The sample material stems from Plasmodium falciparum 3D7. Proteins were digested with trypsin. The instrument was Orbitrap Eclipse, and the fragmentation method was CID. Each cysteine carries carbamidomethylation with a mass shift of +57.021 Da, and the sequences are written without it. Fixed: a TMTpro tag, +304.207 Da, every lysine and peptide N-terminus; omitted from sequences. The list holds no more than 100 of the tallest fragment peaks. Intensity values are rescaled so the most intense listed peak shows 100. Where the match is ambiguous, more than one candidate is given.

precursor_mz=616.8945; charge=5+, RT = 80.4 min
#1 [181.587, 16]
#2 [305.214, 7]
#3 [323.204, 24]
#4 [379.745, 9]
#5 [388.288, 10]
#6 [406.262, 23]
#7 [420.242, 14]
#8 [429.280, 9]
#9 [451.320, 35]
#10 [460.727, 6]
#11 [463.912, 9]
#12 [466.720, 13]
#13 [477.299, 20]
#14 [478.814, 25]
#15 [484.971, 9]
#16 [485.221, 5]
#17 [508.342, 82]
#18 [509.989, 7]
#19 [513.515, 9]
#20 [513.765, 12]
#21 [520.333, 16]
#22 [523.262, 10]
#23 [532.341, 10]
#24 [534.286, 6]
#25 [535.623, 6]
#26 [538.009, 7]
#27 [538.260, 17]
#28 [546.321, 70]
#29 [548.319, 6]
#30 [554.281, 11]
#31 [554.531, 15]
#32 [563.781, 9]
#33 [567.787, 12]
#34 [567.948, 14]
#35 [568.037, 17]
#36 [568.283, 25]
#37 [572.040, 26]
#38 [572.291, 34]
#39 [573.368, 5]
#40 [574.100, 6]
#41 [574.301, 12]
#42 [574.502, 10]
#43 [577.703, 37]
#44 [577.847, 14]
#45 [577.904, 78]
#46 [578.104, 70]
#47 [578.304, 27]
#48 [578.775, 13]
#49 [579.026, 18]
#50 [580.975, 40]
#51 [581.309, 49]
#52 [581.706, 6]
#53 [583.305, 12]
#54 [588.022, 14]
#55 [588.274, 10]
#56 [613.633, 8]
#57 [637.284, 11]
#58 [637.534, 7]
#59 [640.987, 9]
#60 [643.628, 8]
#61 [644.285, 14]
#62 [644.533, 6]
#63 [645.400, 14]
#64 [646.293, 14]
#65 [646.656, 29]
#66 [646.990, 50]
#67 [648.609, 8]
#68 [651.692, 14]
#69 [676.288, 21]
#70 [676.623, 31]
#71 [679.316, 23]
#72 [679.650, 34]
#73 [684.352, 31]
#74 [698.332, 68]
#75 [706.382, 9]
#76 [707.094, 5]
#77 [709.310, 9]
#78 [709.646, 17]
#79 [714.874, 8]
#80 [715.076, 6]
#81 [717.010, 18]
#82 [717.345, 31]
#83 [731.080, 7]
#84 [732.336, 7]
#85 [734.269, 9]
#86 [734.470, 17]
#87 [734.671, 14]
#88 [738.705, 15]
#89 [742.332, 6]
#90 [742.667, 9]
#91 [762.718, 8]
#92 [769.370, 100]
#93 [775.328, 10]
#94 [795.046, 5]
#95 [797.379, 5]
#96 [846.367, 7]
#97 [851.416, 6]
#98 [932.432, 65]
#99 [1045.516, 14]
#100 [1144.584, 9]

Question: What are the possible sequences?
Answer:
* DYDAYLVHS[+79.9663]NEHDT[+79.9663]VVLHGK - 99%

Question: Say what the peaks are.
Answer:
305.214: whole tag
323.204: y3^2
379.745: y4^2
420.242: b1
429.280: y5^2
451.320: y1
463.912: y9^3
478.814: y6^2
508.342: y2
520.333: y7-H3PO4^2
577.847: y8-H3PO4^2
583.305: b2
645.400: y3
646.293: y13^3
648.609: b13^3
679.316: y14^3
679.650: y14^3 iso1
698.332: b3
717.010: y15^3
717.345: y15^3 iso1
769.370: b4
795.046: y17^3
797.379: b11-H3PO4^2
846.367: b11^2
851.416: y12-H3PO4^2
932.432: b5
1045.516: b6
1144.584: b7

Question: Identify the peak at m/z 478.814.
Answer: m/z 478.814 is assigned as y6^2, that is, the last 6 residues (VVLHGK), charge 2+.

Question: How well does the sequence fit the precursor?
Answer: Compared with the calculated m/z (616.8941), the error amounts to +0.7 ppm.

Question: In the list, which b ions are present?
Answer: b1, b2, b3, b4, b5, b6, b7, b11 and b13.